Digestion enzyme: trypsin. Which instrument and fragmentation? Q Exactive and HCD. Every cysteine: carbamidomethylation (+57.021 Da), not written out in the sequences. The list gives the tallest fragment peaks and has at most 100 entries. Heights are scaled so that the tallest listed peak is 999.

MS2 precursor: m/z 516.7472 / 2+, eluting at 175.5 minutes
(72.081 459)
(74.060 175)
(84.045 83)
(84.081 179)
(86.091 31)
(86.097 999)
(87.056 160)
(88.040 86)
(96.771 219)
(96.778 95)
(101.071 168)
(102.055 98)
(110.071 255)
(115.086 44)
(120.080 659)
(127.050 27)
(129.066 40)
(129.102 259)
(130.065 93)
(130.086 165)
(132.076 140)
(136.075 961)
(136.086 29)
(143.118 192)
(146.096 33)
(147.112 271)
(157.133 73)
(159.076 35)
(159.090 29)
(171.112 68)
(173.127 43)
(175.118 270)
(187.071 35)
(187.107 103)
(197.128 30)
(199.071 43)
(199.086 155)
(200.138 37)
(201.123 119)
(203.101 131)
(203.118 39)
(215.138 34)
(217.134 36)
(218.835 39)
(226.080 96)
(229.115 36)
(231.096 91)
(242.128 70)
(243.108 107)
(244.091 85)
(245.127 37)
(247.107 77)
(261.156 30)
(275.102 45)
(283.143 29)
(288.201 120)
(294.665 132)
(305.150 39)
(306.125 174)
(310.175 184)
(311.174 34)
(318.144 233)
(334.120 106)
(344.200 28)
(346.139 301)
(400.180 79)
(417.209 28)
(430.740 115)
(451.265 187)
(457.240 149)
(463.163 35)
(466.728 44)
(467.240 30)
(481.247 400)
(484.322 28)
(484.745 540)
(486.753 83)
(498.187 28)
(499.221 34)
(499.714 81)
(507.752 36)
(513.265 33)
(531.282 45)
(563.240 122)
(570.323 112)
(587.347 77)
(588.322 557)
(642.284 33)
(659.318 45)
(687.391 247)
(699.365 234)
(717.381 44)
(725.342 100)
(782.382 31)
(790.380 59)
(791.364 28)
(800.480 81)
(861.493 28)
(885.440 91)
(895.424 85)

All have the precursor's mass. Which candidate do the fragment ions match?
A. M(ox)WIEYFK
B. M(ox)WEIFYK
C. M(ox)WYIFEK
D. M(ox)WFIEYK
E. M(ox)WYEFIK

M(ox)WEIFYK, listed as B.

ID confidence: 99%
Assigned peaks: 84.045 imm E-H2O, 84.081 imm K-NH3, 86.097 imm L/I, 102.055 imm E, 120.080 imm F, 129.102 y1-H2O, 130.086 y1-NH3, 136.075 imm Y, 147.112 y1, 159.090 imm W, 306.125 a2, 310.175 y2, 334.120 b2, 457.240 y3, 463.163 b3, 484.745 parent-CH4SO^2+, 570.323 y4, 659.318 b5-CH4SO, 699.365 y5, 885.440 y6